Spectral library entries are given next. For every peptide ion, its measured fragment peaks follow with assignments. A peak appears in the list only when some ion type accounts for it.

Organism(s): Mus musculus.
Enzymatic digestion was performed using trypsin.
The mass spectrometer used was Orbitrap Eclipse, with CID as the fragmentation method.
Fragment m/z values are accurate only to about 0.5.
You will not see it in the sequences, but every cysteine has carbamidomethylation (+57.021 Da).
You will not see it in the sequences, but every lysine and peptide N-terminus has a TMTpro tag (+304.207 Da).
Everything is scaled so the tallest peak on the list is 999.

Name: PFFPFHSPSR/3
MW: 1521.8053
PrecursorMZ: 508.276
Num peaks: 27
245.11 39 y2-NH3
283.16 80 y5-H2O++
292.17 228 y5++
359.22 144 y3
397.38 95 b4++
405.33 184 y7-H2O++
414.31 724 y7++
446.24 386 y4
487.85 116 y8++
502.26 261 p-H2O+++
539.55 207 b6++
549.45 534 b2
565.29 49 y5-H2O
583.29 626 y5
668.39 59 a3
675.09 70 b9++
696.39 999 b3
697.41 165 b3 isotope
730.40 155 y6
731.26 44 y6 isotope
809.45 34 y7-H2O
810.41 18 y7-H2O isotope
827.44 341 y7
828.49 58 y7 isotope
940.46 254 b5
941.52 77 b5 isotope
974.54 16 y8
Estimated confidence: 99%

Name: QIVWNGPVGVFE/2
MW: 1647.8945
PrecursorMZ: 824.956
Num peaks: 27
295.11 335 y2
433.32 129 b1
451.31 285 y4
546.46 387 b2
628.49 999 b3-NH3
645.41 926 b3
646.28 110 b3 isotope
647.53 226 y6
704.38 336 y7
800.40 39 y8-H2O
801.39 55 y8-NH3
816.00 95 p-H2O++
831.44 159 b4
945.58 595 b5
946.41 42 b5 isotope
1002.56 270 b6
1004.40 691 y9
1005.42 112 y9 isotope
1103.54 331 y10
1104.46 69 y10 isotope
1198.64 740 b8
1199.79 65 b8 isotope
1216.54 60 y11
1255.63 128 b9
1337.72 62 b10-NH3
1354.67 776 b10
1355.65 118 b10 isotope
Estimated confidence: 99%

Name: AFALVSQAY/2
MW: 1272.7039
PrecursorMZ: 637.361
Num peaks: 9
381.23 67 y3
451.29 168 y4-NH3
468.27 430 y4
594.30 64 b3
707.40 363 b4
806.49 999 b5
807.34 62 b5 isotope
893.52 239 b6
1021.50 187 b7
Estimated confidence: 99%

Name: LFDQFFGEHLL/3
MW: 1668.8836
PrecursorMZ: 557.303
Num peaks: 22
358.52 149 y6++
382.23 85 y3
418.42 126 b1
432.10 171 y7++
478.54 999 b5++
495.92 45 y8++
511.38 71 y4
565.35 66 b2
568.34 354 y5
569.41 168 y5 isotope
580.32 51 b7++
645.21 112 b8++
680.33 73 b3
681.49 33 b3 isotope
715.36 583 y6
716.39 339 y6 isotope
770.25 504 b10++
808.43 430 b4
809.41 189 b4 isotope
862.53 145 y7
955.52 235 b5
956.51 183 b5 isotope
Estimated confidence: 99%